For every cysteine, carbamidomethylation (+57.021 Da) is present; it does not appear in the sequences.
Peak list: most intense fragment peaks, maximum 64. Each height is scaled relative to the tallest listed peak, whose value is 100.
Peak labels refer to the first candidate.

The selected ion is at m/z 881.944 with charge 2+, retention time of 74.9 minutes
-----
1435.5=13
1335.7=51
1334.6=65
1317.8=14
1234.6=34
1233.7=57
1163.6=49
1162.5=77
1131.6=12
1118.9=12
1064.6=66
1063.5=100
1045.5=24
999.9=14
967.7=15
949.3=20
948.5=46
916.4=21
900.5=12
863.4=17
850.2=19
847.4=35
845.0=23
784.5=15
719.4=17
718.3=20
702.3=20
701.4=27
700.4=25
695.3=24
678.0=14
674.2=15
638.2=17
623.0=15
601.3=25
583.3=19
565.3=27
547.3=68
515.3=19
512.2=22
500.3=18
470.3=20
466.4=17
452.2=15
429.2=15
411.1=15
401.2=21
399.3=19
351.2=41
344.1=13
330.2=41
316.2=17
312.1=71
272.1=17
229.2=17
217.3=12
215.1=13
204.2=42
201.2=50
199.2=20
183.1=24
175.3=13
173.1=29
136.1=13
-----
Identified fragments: y2 (204.2) | y3 (351.2) | y5 (547.3) | y7 (718.3) | y8 (847.4) | y9 (948.5) | y10 (1063.5) | y11 (1162.5) | y12 (1233.7) | y13 (1334.6) | b2 (201.2) | b3 (330.2) | b4 (429.2) | b6 (601.3) | b7 (700.4) | b9 (916.4) | b10 (1045.5) | y7-NH3 (701.4) | b2-H2O (183.1) | b3-H2O (312.1) | b5-H2O (512.2) | b6-H2O (583.3) | a2 (173.1) | a4 (401.2) | y9+i (949.3) | y10+i (1064.6) | y11+i (1163.6) | y12+i (1234.6) | y13+i (1335.7)
Assignment: LSEVTAVDTEGNPVFGK (firm)
Chemical formula: C77H123N19O28
Explained intensity: 67%
Bond coverage: 12 of 16
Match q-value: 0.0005
Source protein: Apolipoprotein B-100 (apobb.2, A0A8M1RMK1)
Protein positions: 73-89
Taxon: Danio rerio
Observed mass: 1761.873 Da

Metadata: Material from Danio rerio was analysed. The sample: material: extracellular vesicles. Protease: trypsin. The fragmentation method was HCD, and the measurements were made on LTQ Orbitrap. Low-resolution MS/MS; allow 0.5 m/z on fragment masses.